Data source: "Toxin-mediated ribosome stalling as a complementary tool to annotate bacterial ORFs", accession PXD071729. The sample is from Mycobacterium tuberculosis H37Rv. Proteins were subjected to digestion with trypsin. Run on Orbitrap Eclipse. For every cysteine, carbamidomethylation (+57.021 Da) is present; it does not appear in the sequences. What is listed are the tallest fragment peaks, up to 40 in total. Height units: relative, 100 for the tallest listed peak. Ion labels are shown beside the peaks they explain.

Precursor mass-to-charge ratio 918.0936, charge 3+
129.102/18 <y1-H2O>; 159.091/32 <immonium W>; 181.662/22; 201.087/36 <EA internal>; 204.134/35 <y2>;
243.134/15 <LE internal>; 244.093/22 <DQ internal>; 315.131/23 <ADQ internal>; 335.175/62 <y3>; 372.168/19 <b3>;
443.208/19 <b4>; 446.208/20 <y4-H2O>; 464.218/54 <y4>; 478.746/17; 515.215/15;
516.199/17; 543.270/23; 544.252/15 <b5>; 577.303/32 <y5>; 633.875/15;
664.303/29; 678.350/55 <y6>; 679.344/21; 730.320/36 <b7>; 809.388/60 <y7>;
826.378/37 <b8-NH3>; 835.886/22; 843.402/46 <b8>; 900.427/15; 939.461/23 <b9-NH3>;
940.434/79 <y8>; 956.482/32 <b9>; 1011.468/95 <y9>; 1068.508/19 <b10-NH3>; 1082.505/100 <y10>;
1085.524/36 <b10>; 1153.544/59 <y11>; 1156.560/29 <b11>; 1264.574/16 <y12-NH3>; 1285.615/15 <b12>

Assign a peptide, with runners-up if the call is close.
WANATADLLEAEADQAAAMMTLEMGK
Certainty: high, 99%